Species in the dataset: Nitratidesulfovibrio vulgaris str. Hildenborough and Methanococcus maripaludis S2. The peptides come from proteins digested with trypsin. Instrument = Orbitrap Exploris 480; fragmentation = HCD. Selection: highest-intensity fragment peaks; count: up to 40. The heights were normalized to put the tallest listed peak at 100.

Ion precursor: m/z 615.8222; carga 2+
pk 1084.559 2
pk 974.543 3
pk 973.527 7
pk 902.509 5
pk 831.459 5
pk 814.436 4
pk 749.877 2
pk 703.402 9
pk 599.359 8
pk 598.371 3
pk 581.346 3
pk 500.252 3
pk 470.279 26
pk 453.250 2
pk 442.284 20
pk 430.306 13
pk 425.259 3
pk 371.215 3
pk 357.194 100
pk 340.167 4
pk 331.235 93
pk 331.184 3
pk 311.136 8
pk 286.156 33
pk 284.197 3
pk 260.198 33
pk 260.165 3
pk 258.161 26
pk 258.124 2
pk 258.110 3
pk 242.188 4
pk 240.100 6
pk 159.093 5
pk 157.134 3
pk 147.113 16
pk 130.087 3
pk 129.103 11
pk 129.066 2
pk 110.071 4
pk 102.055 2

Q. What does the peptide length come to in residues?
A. A total of 11 residues.

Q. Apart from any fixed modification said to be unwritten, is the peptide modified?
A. No, none to report.

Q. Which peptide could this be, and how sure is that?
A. EQAAQSLENLK (secure)

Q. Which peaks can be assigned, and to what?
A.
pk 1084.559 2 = y10-NH3
pk 974.543 3 = ?
pk 973.527 7 = y9
pk 902.509 5 = y8
pk 831.459 5 = y7
pk 814.436 4 = y7-NH3
pk 749.877 2 = ?
pk 703.402 9 = y6
pk 599.359 8 = ?
pk 598.371 3 = ?
pk 581.346 3 = ?
pk 500.252 3 = ?
pk 470.279 26 = ?
pk 453.250 2 = ?
pk 442.284 20 = ?
pk 430.306 13 = ?
pk 425.259 3 = ?
pk 371.215 3 = ?
pk 357.194 100 = ?
pk 340.167 4 = ?
pk 331.235 93 = ?
pk 331.184 3 = ?
pk 311.136 8 = b3-H2O
pk 286.156 33 = ?
pk 284.197 3 = ?
pk 260.198 33 = y2
pk 260.165 3 = ?
pk 258.161 26 = ?
pk 258.124 2 = ?
pk 258.110 3 = b2
pk 242.188 4 = y2-H2O
pk 240.100 6 = b2-H2O
pk 159.093 5 = ?
pk 157.134 3 = ?
pk 147.113 16 = y1
pk 130.087 3 = y1-NH3
pk 129.103 11 = y1-H2O
pk 129.066 2 = ?
pk 110.071 4 = ?
pk 102.055 2 = a1

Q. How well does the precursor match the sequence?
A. Error +3.8 ppm vs. calculated m/z 615.8199.